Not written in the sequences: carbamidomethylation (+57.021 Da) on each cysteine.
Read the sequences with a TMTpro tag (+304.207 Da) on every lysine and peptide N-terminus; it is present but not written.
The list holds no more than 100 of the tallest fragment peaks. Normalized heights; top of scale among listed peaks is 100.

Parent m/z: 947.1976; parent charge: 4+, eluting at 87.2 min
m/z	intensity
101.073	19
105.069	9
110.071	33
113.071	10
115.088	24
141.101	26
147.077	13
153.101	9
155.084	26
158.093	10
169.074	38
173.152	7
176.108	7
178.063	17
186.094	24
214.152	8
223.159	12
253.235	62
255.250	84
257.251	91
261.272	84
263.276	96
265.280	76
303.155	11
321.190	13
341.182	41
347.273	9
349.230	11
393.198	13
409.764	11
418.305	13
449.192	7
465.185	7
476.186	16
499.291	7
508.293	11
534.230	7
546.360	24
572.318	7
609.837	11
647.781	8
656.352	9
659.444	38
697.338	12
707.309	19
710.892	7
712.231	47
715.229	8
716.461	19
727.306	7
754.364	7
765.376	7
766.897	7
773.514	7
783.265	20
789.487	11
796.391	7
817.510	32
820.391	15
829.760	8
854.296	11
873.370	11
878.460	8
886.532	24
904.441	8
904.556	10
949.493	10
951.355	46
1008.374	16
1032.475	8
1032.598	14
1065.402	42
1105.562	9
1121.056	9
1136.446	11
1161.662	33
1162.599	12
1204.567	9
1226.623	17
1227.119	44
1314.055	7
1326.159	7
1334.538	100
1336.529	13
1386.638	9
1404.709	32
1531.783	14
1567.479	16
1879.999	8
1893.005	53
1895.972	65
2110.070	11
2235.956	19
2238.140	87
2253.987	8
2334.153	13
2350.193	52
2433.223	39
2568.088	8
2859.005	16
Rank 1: LQLGTSQEGQGQPASHGEQLTPTAGGPAAGCCCR (almost certain)
Modifications: only the fixed ones | Calculated mass: 3784.7640 Da | Intensity explained: 34% | Bonds covered: 20 of 33 | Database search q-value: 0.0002 | Protein match: calcium/calmodulin-dependent protein kinase (Camk1, G3GX92) | Position in protein: 319-352 | Observed mass: 3784.761 Da | Stretches of unproven order: Q10-Q12, P13-E18, L20-T21, P22-T23, G30-R34
Matched peaks:
- 712.231: y5
- 783.265: y6 +A
- 854.296: y7 +A
- 951.355: y8 +P
- 476.186: y8²⁺
- 1008.374: y9 +G
- 1065.402: y10 +G
- 1136.446: y11 +A
- 1334.538: y13 +PT
- 2568.088: y25
- 418.305: b1 +L
- 546.360: b2 +Q
- 659.444: b3 +L
- 716.461: b4 +G
- 817.510: b5 +T
- 904.556: b6 +S
- 1032.598: b7 +Q
- 1161.662: b8 +E
- 1531.783: b12
- 2110.070: b18
- 2238.140: b19 +Q
- 1226.623: b21²⁺ +LT
- 158.093: y1-NH3
- 886.532: b6-H2O
- 2334.153: b20-NH3
- 110.071: immonium H
- 1227.119: b21²⁺ iso1

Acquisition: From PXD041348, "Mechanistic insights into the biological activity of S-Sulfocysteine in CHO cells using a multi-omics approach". The sample is from Cricetulus griseus. The sample: run type: fraction series; strain: CHO-K1 GS; material: cells; extract: tryptic peptides, high pH reversed-phase fraction; fraction: fraction 2. Protein digestion was performed with trypsin. Acquired on timsTOF Pro.